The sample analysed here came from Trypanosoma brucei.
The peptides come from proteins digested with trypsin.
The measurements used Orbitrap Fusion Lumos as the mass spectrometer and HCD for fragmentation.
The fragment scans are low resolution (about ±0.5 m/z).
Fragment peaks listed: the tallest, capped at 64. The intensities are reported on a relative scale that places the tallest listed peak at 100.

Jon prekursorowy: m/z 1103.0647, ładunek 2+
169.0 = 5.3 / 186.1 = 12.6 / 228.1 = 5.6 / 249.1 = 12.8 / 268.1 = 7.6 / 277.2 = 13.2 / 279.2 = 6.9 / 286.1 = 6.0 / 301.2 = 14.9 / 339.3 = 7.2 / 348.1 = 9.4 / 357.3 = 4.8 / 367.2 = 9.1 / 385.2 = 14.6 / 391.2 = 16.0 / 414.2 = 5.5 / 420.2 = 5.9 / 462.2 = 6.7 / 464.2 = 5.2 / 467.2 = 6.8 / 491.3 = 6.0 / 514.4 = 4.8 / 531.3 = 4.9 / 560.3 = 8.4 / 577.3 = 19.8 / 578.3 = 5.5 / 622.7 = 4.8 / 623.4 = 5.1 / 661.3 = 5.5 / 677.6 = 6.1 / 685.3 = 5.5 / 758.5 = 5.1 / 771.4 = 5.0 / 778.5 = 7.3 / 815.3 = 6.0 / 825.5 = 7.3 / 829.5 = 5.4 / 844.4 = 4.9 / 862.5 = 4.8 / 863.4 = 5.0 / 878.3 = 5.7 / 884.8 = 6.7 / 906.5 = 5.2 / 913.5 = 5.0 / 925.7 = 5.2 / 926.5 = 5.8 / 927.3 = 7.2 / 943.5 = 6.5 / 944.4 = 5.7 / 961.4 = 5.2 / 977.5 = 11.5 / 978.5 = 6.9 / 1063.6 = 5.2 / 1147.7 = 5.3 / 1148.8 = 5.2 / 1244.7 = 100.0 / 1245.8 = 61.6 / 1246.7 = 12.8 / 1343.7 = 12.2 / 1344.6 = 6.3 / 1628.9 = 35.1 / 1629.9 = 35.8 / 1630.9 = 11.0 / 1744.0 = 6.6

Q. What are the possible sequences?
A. YLNADPSTVPGIAQTWATTAK (confidence 99%)

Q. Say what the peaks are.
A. y4 at 420.2, y5 at 491.3, y7 at 778.5, y8 at 906.5, y9 at 977.5, y11 at 1147.7, y12 at 1244.7, y13 at 1343.7, y16 at 1628.9, y17 at 1744.0, b2 at 277.2, b3 at 391.2, b4 at 462.2, b5 at 577.3, b8 at 862.5, b9 at 961.4, y3-18 at 301.2, y17-18^2+ at 863.4, b5-17 at 560.3, b8-18 at 844.4, b9-18 at 943.5, a2 at 249.1, b5 iso1 at 578.3, y9 iso1 at 978.5, y12 iso1 at 1245.8, y13 iso1 at 1344.6, y16 iso1 at 1629.9

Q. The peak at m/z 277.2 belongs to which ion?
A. That peak, m/z 277.2, is b2: the first 2 residues (YL), charge 1+.

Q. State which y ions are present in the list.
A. y4, y5, y7, y8, y9, y11, y12, y13, y16 and y17.